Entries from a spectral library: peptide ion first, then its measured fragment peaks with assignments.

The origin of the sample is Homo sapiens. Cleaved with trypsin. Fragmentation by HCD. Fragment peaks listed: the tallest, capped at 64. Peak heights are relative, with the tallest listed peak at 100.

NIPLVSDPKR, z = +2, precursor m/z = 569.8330
110.072 / 3, 120.081 / 5, 129.103 / 2, 130.098 / 7, 136.076 / 12, 142.517 / 2
142.537 / 2, 155.082 / 4, 155.119 / 3, 159.092 / 13, 173.093 / 14, 173.460 / 5
175.120 / 10 = y(1), 177.104 / 2, 178.054 / 7, 183.113 / 5, 183.150 / 17 = int IP-CO, 185.165 / 2
189.087 / 6, 200.121 / 4, 200.140 / 56 = a(2), 201.088 / 12, 204.410 / 2, 206.033 / 6
210.026 / 11, 211.145 / 18 = int IP, 217.084 / 4, 228.136 / 9 = b(2), 240.100 / 2, 258.163 / 4
276.170 / 4, 283.145 / 8, 286.156 / 3, 310.216 / 4 = int PLV, 375.238 / 5, 390.145 / 3
400.270 / 34 = y(3), 403.165 / 4, 456.272 / 64 = y(8) 2+, 469.727 / 6, 475.237 / 3, 487.253 / 10
492.252 / 4, 503.295 / 7, 512.278 / 5 = int PLVSD, 515.293 / 3 = y(4), 554.275 / 12, 602.326 / 24 = y(5)
603.811 / 21, 604.337 / 22, 653.344 / 15, 654.338 / 6, 701.400 / 42 = y(6), 713.340 / 3
730.403 / 4, 746.384 / 11, 751.418 / 5, 808.435 / 20, 814.483 / 14 = y(7), 878.440 / 8
911.538 / 100 = y(8), 937.481 / 22, 949.486 / 4, 1107.561 / 4
How sure: 99%

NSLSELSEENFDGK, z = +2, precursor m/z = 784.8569
131.290 / 4, 147.114 / 6 = y(1), 173.129 / 8 = int SL-CO, 174.088 / 15 = a(2), 178.054 / 18, 184.073 / 8 = b(2)-H2O
196.792 / 6, 201.125 / 14 = int SL, 202.083 / 27 = b(2), 204.135 / 11 = y(2), 210.027 / 21, 217.083 / 9 = int SE
232.344 / 5, 279.146 / 9, 297.158 / 22 = b(3)-H2O, 298.141 / 8 = b(3)-NH3, 312.157 / 7 = int LSE-H2O, 315.169 / 37 = b(3)
319.163 / 13 = y(3), 330.168 / 15 = int LSE, 384.192 / 7 = b(4)-H2O, 399.187 / 8, 402.202 / 10 = b(4), 466.235 / 11 = y(4)
513.236 / 8 = b(5)-H2O, 514.225 / 7, 531.246 / 7 = b(5), 580.277 / 27 = y(5), 602.321 / 10, 708.000 / 6
709.317 / 27 = y(6), 720.335 / 7, 755.421 / 7, 838.363 / 20 = y(7), 847.409 / 7, 852.357 / 7
907.389 / 8 = y(8)-H2O, 912.343 / 7, 925.396 / 100 = y(8), 1010.449 / 7, 1020.489 / 8, 1038.482 / 57 = y(9)
1167.523 / 28 = y(10), 1236.557 / 14 = y(11)-H2O, 1254.555 / 90 = y(11), 1367.637 / 18 = y(12)
How sure: 99%